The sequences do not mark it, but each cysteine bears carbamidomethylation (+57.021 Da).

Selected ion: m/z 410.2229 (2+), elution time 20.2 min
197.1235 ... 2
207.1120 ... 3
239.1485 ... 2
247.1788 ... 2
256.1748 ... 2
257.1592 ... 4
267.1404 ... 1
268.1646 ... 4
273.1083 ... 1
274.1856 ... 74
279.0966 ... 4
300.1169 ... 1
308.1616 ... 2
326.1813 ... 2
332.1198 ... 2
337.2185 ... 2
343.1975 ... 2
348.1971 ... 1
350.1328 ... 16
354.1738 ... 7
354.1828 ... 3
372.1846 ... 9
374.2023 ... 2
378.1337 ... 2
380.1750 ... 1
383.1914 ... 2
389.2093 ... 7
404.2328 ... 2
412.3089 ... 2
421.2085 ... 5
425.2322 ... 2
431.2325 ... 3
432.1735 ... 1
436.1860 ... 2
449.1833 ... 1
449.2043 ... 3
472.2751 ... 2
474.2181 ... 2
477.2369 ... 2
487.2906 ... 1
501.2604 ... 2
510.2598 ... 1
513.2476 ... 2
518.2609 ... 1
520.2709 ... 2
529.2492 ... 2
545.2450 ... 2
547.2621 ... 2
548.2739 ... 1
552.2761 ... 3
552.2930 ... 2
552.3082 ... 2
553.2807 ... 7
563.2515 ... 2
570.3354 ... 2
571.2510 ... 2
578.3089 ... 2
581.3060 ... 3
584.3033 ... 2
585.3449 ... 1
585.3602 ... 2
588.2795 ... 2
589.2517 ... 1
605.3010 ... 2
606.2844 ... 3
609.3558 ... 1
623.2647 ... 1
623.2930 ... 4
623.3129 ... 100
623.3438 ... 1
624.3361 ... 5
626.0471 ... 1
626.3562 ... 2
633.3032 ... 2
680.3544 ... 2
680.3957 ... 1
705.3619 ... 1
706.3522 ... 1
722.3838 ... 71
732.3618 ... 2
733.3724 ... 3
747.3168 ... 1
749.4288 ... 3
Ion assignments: 623.3129 -> y5+, 274.1856 -> y2+, 722.3838 -> y6+, 350.1328 -> int(AYD), 372.1846 -> y3-NH3+, 389.2093 -> y3+, 257.1592 -> y2-NH3+, 268.1646 -> b3+, 279.0966 -> int(YD), 552.2761 -> y4+, 449.2043 -> int(VAYD), 606.2844 -> y5-NH3+, 431.2325 -> b4+, 256.1748 -> y2-H2O+, 605.3010 -> y5-H2O+, 705.3619 -> y6-NH3+
Leading candidate: PVAYDVR (prob. 99%)
Monoisotopic mass: 818.4287 Da
Intensity explained: 69%
Backbone bonds with an ion: 5 of 6
From protein: Acyl-acyl carrier protein synthetase (CCNA_01807, A0A0H3C7G6)
Protein positions: 2-8
Protein's organism: Caulobacter vibrioides

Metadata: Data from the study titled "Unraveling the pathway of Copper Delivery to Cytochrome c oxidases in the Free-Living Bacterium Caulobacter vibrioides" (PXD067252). The sample analysed here came from Caulobacter vibrioides NA1000. Sample details: strain: NA1000; material: whole cells. The digest was prepared with trypsin. These spectra were measured on timsTOF Pro.